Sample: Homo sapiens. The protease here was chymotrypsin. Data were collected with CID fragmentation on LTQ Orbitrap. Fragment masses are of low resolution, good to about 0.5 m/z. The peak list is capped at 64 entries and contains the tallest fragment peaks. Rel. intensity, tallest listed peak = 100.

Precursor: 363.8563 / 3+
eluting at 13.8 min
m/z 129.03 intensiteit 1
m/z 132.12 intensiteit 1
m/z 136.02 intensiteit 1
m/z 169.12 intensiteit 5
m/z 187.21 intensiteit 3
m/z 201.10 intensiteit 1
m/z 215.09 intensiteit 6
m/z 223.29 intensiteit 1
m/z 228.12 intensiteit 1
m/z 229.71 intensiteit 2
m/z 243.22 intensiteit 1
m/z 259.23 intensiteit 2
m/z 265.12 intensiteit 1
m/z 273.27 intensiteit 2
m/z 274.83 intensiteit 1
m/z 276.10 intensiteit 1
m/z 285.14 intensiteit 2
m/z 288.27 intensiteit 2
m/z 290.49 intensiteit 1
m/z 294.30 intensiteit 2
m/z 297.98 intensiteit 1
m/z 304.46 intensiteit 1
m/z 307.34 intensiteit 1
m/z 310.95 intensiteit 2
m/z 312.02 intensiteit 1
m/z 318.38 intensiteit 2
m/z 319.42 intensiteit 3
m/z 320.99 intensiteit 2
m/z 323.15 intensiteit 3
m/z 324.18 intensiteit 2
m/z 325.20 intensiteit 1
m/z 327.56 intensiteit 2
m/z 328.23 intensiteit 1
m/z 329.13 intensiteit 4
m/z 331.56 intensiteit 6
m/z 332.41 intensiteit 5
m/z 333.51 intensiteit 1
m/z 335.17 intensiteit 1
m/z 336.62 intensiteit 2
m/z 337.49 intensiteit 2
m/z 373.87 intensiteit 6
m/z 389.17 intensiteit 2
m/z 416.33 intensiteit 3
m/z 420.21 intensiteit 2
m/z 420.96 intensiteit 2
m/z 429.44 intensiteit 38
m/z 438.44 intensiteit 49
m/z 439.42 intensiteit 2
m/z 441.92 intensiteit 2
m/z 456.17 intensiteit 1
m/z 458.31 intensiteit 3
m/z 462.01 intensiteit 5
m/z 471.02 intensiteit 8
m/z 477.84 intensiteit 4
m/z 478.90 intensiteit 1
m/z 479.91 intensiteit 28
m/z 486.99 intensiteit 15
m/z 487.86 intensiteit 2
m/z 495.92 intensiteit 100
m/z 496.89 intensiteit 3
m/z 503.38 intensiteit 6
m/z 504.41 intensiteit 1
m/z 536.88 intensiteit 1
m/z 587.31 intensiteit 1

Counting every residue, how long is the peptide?
It contains 9 residues.

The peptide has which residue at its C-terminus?
Arginine [R].

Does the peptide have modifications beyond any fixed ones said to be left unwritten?
No.

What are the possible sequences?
{"VDETNDKIR": "almost certain, 99%"}

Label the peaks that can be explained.
416.33 y(3), 323.15 y(5)++, 373.87 y(6)++, 438.44 y(7)++, 495.92 y(8)++, 215.09 b(2), 458.31 b(8)++, 429.44 y(7)-H2O++, 486.99 y(8)-H2O++

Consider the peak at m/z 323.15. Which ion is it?
For m/z 323.15, the assignment is y(5)++: the last 5 residues (NDKIR), charge 2+.

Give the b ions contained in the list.
b2 and b8.